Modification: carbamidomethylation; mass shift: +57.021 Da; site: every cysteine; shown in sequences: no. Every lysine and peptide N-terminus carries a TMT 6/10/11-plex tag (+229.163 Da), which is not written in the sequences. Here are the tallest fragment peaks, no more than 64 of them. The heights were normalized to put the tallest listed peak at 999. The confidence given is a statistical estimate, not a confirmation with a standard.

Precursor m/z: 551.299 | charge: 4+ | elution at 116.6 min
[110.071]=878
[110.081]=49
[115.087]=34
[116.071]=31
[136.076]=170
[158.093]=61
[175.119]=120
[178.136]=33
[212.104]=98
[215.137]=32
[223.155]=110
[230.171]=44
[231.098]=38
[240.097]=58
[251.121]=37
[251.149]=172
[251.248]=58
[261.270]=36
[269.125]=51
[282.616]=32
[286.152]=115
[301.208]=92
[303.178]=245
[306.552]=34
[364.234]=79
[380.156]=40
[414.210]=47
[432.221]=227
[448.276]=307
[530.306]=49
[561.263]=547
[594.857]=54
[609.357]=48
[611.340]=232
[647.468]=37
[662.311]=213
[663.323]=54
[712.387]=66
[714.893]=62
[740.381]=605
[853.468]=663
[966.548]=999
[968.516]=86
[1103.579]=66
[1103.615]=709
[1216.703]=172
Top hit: AFYEILHLPNLTEEQR
Certainty: very high
Theoretical neutral mass: 2201.1684 Da
Backbone bonds with an ion: 13 of 15
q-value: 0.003
Source protein: Immunoglobulin G-binding protein A (spa, P38507)
Residues: 281-296
Protein's organism: Staphylococcus aureus
Specificity: one end was not made by the enzyme
Order taken from the database: P9-L11
Annotated peaks: b6 966.548 | immonium H 110.071 | b7 1103.615 | b5 853.468 | b4 740.381 | y4 561.263 | b2 448.276 | y2 303.178 | b3 611.340 | y3 432.221 | y5 662.311 | b8 1216.703 | internal-LH 251.149 | immonium Y 136.076 | y1 175.119 | y2-NH3 286.152 | internal-LH-CO 223.155 | internal-PN 212.104 | b1 301.208 | internal-ILH 364.234 | a4 712.387 | y1-NH3 158.093 | y3-H2O 414.210 | tag ion 230.171 | internal-TE 231.098

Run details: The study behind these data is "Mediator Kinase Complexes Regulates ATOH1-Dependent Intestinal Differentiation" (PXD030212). Sample from Mus musculus. Organoids lysed in NTEN buffer with protease/phosphatase inhibitors; immunoprecipitation with MED1, MED12, ARID1A or IgG on Protein A/G Dynabeads; TMT isobaric labelling; MS2 acquisition on Orbitrap Exploris 480. The protease used was trypsin. The data come from Orbitrap Exploris 480.